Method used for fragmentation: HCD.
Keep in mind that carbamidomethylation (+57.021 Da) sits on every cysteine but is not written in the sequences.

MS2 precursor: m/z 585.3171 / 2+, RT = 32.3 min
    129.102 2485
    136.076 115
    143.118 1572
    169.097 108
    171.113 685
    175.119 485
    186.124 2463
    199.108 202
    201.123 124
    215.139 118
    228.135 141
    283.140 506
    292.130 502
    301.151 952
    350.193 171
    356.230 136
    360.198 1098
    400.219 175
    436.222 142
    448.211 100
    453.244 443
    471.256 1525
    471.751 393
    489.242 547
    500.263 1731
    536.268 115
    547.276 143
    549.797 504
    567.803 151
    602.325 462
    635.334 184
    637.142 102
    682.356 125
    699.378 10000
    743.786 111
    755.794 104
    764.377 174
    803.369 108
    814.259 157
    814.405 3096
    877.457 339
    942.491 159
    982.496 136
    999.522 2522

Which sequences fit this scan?
AVGKDPLEGQR [confident, 99%]

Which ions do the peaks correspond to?
y6 at 699.378, y7 at 814.405, y9 at 999.522, int GK at 186.124, y9++ at 500.263, a2 at 143.118, b5 at 471.256, y3 at 360.198, int GKD at 301.151, b2 at 171.113, y4 at 489.242, y10++ at 549.797, y1 at 175.119, y5 at 602.325, b5-H2O at 453.244, y8++ at 471.751, int VGKD at 400.219, y6++ at 350.193, y8 at 942.491, b3 at 228.135, b4 at 356.230, y9-NH3 at 982.496, y6-NH3 at 682.356

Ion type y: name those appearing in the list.
y1, y3, y4, y5, y6, y7, y8, y9 and y10.